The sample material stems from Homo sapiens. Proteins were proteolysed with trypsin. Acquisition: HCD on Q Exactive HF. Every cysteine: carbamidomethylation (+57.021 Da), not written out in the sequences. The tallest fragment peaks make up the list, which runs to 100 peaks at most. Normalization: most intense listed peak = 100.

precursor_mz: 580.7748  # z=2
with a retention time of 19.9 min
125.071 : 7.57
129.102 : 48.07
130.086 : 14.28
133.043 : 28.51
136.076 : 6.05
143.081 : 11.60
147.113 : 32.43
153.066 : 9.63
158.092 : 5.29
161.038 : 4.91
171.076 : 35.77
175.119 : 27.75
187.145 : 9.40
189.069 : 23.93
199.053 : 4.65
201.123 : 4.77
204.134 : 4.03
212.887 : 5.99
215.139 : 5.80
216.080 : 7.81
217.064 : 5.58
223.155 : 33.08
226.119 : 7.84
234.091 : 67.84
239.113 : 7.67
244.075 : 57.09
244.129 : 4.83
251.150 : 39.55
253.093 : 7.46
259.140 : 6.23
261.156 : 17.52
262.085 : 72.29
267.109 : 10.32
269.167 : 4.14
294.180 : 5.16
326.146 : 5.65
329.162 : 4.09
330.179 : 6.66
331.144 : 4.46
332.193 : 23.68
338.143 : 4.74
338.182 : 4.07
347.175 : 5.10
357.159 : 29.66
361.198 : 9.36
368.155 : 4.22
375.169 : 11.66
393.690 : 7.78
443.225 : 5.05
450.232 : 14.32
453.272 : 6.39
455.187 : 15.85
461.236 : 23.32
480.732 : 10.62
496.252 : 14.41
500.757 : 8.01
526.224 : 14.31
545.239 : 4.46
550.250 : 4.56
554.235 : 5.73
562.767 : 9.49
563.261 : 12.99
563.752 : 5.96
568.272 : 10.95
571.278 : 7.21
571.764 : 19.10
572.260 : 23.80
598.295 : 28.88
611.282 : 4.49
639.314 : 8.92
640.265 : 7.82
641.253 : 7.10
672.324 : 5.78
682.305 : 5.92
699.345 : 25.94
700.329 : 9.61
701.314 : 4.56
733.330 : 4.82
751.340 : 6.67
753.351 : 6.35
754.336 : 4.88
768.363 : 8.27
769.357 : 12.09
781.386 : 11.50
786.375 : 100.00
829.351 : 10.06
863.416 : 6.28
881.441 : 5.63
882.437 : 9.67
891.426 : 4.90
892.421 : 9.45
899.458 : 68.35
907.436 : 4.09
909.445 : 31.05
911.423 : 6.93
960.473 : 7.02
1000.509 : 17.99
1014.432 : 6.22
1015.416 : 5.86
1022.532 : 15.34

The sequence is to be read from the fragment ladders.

The precursor ion (m/z 580.7748, charge 2+) has a neutral mass of 1159.535 Da.

The y-ion series, read from the C-terminus, with a start of 19.018 (water plus a proton):
y1 147.113: +128.095 = K
y2 261.156: +114.043 = N
y3 332.193: +71.037 = A
y4 461.236: +129.043 = E
y5 598.295: +137.059 = H
y6 699.345: +101.050 = T
y7 786.375: +87.030 = S
y8 899.458: +113.083 = L/I
y9 1000.509: +101.051 = T
Difference between MH+ and the last y ion: 160.03 = C(+57.02)

b ladder from the N-terminus, baseline proton = 1.007:
b2 262.085: +261.078 = perhaps C(+57.02) + T, or M(+15.99) + N (order unknown)
b3 375.169: +113.084 = L/I
b 829.351: +454.182 = a gap, not read here
b 1014.432: +185.081 = perhaps A + N, or G + Q (order unknown)
Delta mass, final b ion to full peptide (MH+ minus water): 128.10 = K

Match = CTISTHEANK, mass (calc.) = 1159.529 Da. These steps cannot tell L from I.

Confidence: high, 99%
Peak annotations:
ion	m/z
y(1)	147.11
y(2)	261.16
y(3)	332.19
y(4)	461.24
y(5)	598.30
y(6)	699.35
y(7)	786.38
y(7)²⁺	393.69
y(8)	899.46
y(8)²⁺	450.23
y(9)	1000.51
y(9)²⁺	500.76
b(2)	262.09
b(3)	375.17
b(7)	829.35
b(9)	1014.43
y(1)-H2O	129.10
y(1)-NH3	130.09
y(2)-NH3	244.13
y(4)-H2O	443.23
y(7)-H2O	768.36
y(8)-H2O	881.44
y(8)-NH3	882.44
b(2)-H2O	244.08
b(3)-H2O	357.16
b(5)-H2O	545.24
b(6)-H2O	682.31
a(1)	133.04
a(2)	234.09
a(3)	347.18
parent-H2O²⁺	571.76
parent-NH3²⁺	572.26
int(TI-CO)	187.15
int(IS)	201.12
int(TI)	215.14
int(TH)	239.11
int(HE)	267.11
int(STH)	326.15
int(THE)	368.16
int(STHE)	455.19